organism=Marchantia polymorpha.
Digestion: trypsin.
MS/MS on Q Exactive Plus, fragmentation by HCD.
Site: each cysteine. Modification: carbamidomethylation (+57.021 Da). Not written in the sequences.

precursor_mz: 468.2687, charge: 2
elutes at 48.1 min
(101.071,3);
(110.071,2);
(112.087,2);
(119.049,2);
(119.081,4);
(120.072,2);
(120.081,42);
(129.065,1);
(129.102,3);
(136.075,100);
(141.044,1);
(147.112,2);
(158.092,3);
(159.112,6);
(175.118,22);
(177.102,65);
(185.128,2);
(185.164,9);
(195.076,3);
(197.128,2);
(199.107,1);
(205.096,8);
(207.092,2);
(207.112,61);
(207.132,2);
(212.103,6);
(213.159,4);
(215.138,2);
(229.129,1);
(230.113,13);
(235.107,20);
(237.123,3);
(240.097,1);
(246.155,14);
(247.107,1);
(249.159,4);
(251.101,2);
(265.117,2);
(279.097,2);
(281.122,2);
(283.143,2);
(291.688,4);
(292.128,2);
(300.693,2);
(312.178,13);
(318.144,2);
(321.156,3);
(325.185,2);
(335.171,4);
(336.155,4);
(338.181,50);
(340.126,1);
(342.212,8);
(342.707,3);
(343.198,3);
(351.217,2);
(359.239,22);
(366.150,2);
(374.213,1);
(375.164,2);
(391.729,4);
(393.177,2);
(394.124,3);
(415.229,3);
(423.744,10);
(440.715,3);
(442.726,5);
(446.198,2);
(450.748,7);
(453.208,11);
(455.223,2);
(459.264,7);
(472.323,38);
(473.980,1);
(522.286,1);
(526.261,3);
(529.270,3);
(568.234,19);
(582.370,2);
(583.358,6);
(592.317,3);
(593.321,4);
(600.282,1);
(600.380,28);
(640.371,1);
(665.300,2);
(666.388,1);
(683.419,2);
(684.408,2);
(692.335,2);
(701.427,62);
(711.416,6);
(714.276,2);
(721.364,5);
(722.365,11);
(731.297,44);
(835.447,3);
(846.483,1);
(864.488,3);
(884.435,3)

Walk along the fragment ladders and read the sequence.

The precursor, m/z 468.2687 with charge state 2+, has neutral mass 934.523 Da.

y ions: C-terminus first, starting mass water plus a proton (19.018):
y1 175.118: +156.100 = R
y2 246.155: +71.037 = A
y3 359.239: +113.084 = L/I
y4 472.323: +113.084 = L/I
y5 600.380: +128.057 = Q
y6 701.427: +101.047 = T
y7 864.488: +163.061 = Y
Step from the last y ion to MH+: 71.04 = A

b ions, from the N-terminus, starting at a proton (1.007):
b2 235.107: +234.100 = a gap, perhaps A + Y, or F + S, or H + P
b3 336.155: +101.048 = T

The matching peptide is AYTQILAR; 934.524 Da is its calculated mass. The ladders do not distinguish L from I.

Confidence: 0.99
Peaks accounted for:
- imm. Y, 136.075
- y6, 701.427
- a2, 207.112
- y4, 472.323
- y5, 600.380
- y1, 175.118
- y3, 359.239
- b2, 235.107
- y2, 246.155
- int(TQ), 230.113
- y7-H2O++, 423.744
- y3-NH3, 342.212
- prec-H2O++, 459.264
- y5-NH3, 583.358
- int(TQ-H2O), 212.103
- b3, 336.155
- y6-NH3++, 342.707
- y7, 864.488
- y1-NH3, 158.092
- int(TQI), 343.198
- imm. Q, 101.071
- int(YT-CO), 237.123
- y6-H2O, 683.419
- y6-NH3, 684.408
- int(YT), 265.117
- y5++, 300.693
- b4-H2O, 446.198
- imm. R-NH3, 112.087
- b3-H2O, 318.144
- y6++, 351.217
- int(LA), 185.128
- int(YTQ), 393.177
- int(YTQ-H2O), 375.164
- int(TQI-H2O), 325.185
- y2-NH3, 229.129
- int(YT-H2O), 247.107
- y7-H2O, 846.483